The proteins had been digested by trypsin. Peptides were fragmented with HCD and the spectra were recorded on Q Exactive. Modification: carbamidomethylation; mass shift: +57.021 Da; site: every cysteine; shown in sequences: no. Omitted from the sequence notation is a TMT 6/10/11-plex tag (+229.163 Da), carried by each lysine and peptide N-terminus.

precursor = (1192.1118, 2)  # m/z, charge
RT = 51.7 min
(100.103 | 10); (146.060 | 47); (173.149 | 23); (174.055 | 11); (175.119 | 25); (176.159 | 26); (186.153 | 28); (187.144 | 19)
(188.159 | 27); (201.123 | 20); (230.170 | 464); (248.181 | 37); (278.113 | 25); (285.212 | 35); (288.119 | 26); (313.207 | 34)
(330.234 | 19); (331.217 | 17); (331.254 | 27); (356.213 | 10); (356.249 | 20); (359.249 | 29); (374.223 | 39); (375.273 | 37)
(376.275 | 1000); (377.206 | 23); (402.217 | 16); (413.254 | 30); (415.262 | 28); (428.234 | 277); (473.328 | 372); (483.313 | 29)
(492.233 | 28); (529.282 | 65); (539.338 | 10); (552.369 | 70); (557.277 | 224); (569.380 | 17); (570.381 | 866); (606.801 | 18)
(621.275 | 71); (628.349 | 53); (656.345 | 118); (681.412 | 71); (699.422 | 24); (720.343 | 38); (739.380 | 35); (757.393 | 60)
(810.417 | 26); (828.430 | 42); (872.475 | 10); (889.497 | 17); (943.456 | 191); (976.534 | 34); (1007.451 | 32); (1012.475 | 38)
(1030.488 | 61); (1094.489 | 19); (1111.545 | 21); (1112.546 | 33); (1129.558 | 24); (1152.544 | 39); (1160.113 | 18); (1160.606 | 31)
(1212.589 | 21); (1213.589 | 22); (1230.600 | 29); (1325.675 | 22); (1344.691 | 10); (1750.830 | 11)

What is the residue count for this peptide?
Residues: 17.

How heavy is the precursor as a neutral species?
M = (m/z − 1.00728) × 2 = 2382.209 Da.

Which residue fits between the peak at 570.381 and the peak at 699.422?
The two peaks differ by 129.041; this matches glutamate (E), residue mass 129.043.

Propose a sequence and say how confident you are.
- M[+15.9949]DEVTADSVTLSW[+3.9949]EPPK 90%

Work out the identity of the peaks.
internal VT 201.123
cleaved tag 230.170
internal SW[+3.9949] 278.113
internal TAD 288.119
y1-NH3 359.249
y1 376.275
b1 377.206
b2-CH4SO 428.234
y2 473.328
b2 492.233
y3-H2O 552.369
b3-CH4SO 557.277
y3 570.381
b3 621.275
b4-CH4SO 656.345
y4-H2O 681.412
y4 699.422
b4 720.343
b5-CH4SO 757.393
b6-CH4SO 828.430
y5-NH3 872.475
y5 889.497
b7-CH4SO 943.456
y6 976.534
b7 1007.451
b8-CH4SO 1030.488
b8 1094.489
b9-CH4SO 1129.558
precursor-CH4SO^2 1160.113
precursor-CH4SO^2+i 1160.606
b10-CH4SO 1230.600